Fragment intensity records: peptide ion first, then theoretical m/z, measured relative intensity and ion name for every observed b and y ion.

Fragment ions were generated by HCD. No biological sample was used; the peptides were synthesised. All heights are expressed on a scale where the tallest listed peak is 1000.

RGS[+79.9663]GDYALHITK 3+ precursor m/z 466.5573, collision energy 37
900.36(300) b8
787.28(290) b7
716.24(450) b6
682.42(250) y6
611.39(300) y5
553.18(1000) b5
498.30(470) y4
381.13(40) b3
361.24(420) y3
341.72(40) y6^2
306.20(60) y5^2
249.66(260) y4^2
248.16(430) y2
214.13(450) b2
147.11(540) y1

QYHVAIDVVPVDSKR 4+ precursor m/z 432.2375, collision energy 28
1025.54(10) b9
926.47(100) b8
827.40(130) b7
800.46(50) y7
712.38(20) b6
701.39(890) y6
604.34(220) y5
599.84(20) y11^2
599.29(140) b5
564.32(20) y10^2
533.29(20) y14^3
528.26(60) b4
507.78(90) y9^2
505.27(370) y4
463.74(30) b8^2
450.27(20) y8^2
429.19(120) b3
414.21(70) b7^2
400.73(210) y7^2
390.25(100) y3
376.55(10) y10^3
351.20(1000) y6^2
300.15(70) b5^2
264.63(20) b4^2
253.14(10) y4^2
195.63(80) y3^2
175.12(90) y1

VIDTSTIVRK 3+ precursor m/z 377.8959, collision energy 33
919.52(390) y8
804.49(410) y7
703.45(1000) y6
616.41(730) y5
516.81(30) y9^2
515.37(650) y4
460.26(100) y8^2
429.23(20) b4
402.75(130) y7^2
402.28(620) y3
352.23(170) y6^2
328.19(20) b3
308.71(70) y5^2
303.21(160) y2
258.19(40) y4^2
213.16(110) b2
147.11(90) y1

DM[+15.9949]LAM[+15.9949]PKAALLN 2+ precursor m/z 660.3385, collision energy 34
1187.62(10) b11
1074.53(150) b10
1057.61(40) y10
961.45(140) b9
944.52(50) y9
890.41(30) b8
873.49(70) y8
726.45(200) y7
629.40(20) y6
594.23(190) b5
537.77(30) b10^2
481.23(70) b9^2
447.19(290) b4
445.71(70) b8^2
376.15(400) b3
263.07(920) b2
246.14(370) y2
133.06(1000) y1

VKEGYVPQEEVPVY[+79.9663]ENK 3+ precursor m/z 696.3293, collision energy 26
1258.63(170) b11
1186.50(20) y9
1159.56(210) b10
1057.46(30) y8
1030.52(30) b9
928.42(80) y7
901.48(40) b8
829.35(1000) y6
773.42(20) b7
755.84(20) y12^2
732.30(40) y5
706.31(210) y11^2
676.37(290) b6
633.23(60) y4
629.82(40) b11^2
580.29(180) b10^2
577.30(130) b5
515.76(30) b9^2
464.71(60) y7^2
451.24(10) b8^2
415.18(660) y6^2
261.16(20) y2
228.17(30) b2
147.11(10) y1

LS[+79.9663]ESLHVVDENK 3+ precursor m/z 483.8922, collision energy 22
840.42(210) y7
747.31(90) b6
703.36(500) y6
668.79(1000) y11^2
604.29(950) y5
585.29(570) y10^2
530.74(100) b9^2
520.77(410) y9^2
505.23(290) y4
477.26(130) y8^2
423.69(220) b7^2
420.71(200) y7^2
390.20(280) y3
374.16(400) b6^2
352.18(70) y6^2
281.09(190) b2
261.16(550) y2
147.11(230) y1

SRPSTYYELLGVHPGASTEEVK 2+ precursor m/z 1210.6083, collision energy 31
1728.88(10) y16
1503.76(180) b13
1366.70(70) b12
1267.63(20) b11
1210.61(1000) b10
1137.56(90) b21^2
1097.53(20) b9
1088.02(120) b20^2
1054.52(60) y10
1023.50(40) b19^2
984.44(30) b8
917.46(250) y9
864.94(20) b16^2
820.40(30) y8
752.38(10) b13^2
692.35(20) y6
244.14(30) b2

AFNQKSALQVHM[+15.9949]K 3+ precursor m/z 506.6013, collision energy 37
1057.58(110) y9
929.49(510) y8
860.46(110) b8
842.46(190) y7
771.42(240) y6
747.38(250) b7
676.34(210) b6
658.33(380) y5
650.35(210) y11^2
593.32(50) y10^2
544.30(50) b10^2
530.28(540) y4
529.29(290) y9^2
465.25(60) y8^2
461.21(150) b4
431.21(1000) y3
386.21(50) y6^2
333.16(130) b3
329.67(50) y5^2
294.15(960) y2
265.64(40) y4^2
219.11(500) b2
147.11(160) y1

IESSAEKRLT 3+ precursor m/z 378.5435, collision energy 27
804.46(70) y7
717.43(100) y6
646.39(100) y5
517.35(120) y4
510.77(1000) y9^2
451.24(70) b8^2
446.25(580) y8^2
402.73(170) y7^2
389.25(80) y3
359.22(70) y6^2
243.13(60) b2
120.07(30) y1

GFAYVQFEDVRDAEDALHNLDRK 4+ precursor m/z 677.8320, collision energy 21
1057.46(10) b9
835.41(1000) y21^3
813.39(10) b7
811.73(830) y20^3
757.38(930) y19^3
724.35(740) y18^3
681.67(270) y17^3
666.32(30) b6
632.65(70) y16^3
589.63(50) y15^3
551.29(120) y14^3
538.27(120) b5
518.27(10) y13^3
483.78(40) y8^2
439.20(150) b4
391.72(10) y6^2
303.21(20) y2
276.13(420) b3
205.10(490) b2

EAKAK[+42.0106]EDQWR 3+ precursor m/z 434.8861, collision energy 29
974.47(110) y7
903.43(30) y6
733.33(400) y5
604.28(920) y4
570.32(20) b5
551.79(200) y8^2
489.26(990) y3
452.22(30) y6^2
361.20(1000) y2
329.18(20) b3
302.65(30) y4^2
175.12(510) y1